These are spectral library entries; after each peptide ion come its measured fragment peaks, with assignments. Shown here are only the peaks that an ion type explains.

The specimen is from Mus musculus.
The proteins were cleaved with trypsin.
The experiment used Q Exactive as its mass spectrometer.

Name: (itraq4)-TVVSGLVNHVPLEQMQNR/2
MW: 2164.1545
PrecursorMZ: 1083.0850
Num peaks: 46
110.0710 110 imm. H
145.1090 127 cleaved tag
158.0920 44 y1-NH3
175.1190 187 y1
183.1490 76 int(PL-CO)
211.1440 68 int(PL)
218.1610 263 a1
246.1570 527 b1
252.1090 118 int(NH)
260.1060 48 int(QM)
272.1350 78 y2-NH3
289.1620 56 y2
317.2290 128 a2
327.2140 68 b2-H2O
340.1860 88 int(PLE)
345.2250 582 b2
351.1760 106 int(VNH)
357.2130 73 int(VSGL)
400.1910 39 y3-NH3
416.2990 190 a3
417.2180 38 y3
444.2940 455 b3
468.2450 179 int(PLEQ)
513.3150 160 b4-H2O
531.3260 168 b4
548.2610 92 y4
570.3370 335 b5-H2O
588.3470 473 b5
599.2860 105 int(PLEQM)
673.4390 132 a6
676.3190 194 y5
701.4310 328 b6
727.3460 70 int(PLEQMQ)
800.5000 158 b7
805.3630 83 y6
914.5450 175 b8
998.4680 143 y8-NH3
1015.4980 999 y8
1023.6000 66 a9
1051.6000 83 b9
1114.5640 166 y9
1251.6310 172 y10
1365.6740 135 y11
1464.7390 77 y12
1634.8450 38 y14
1721.8750 75 y15
Confidence: 99%

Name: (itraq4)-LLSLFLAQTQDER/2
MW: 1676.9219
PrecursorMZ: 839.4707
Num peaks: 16
120.0810 589 imm. F
145.1080 619 cleaved tag
175.1190 855 y1
230.1990 261 a1
258.1930 420 b1
304.1610 999 y2
371.2770 175 b2
440.2990 584 b3-H2O
458.3090 406 b3
553.3840 371 b4-H2O
571.3930 212 b4
847.3890 172 y7
960.4750 299 y8
1107.5439 509 y9
1307.6479 411 y11
1420.7450 347 y12
Confidence: 99%

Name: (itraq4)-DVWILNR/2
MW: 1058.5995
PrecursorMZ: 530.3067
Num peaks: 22
112.0870 82 imm. R-NH3
145.1080 532 cleaved tag
158.0920 168 y1-NH3
159.0920 255 imm. W
175.1190 999 y1
228.1340 87 int(LN)
260.1360 882 b1
272.1350 386 y2-NH3
272.1750 91 int(WI-CO)
286.1550 128 int(VW)
289.1620 177 y2
300.1710 81 int(WI)
331.2100 199 a2
359.2050 406 b2
385.2200 248 y3-NH3
402.2460 378 y3
498.3070 102 y4-NH3
515.3300 639 y4
517.2890 229 a3
545.2840 480 b3
701.4100 804 y5
800.4780 791 y6
Confidence: 99%

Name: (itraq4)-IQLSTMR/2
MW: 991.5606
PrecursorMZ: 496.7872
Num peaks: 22
104.0530 74 imm. M
112.0870 41 imm. R-NH3
145.1080 999 cleaved tag
158.0920 127 y1-NH3
175.1190 481 y1
230.1980 354 a1
258.1930 758 b1
289.1330 139 y2-NH3
306.1590 50 y2
386.2520 182 b2
390.1800 59 y3-NH3
407.2070 55 y3
477.2120 66 y4-NH3
494.2400 215 y4
499.3370 121 b3
568.3590 86 b4-H2O
586.3700 50 b4
607.3240 289 y5
669.4070 86 b5-H2O
717.3650 108 y6-H2O
718.3560 163 y6-NH3
735.3800 744 y6
Confidence: 99%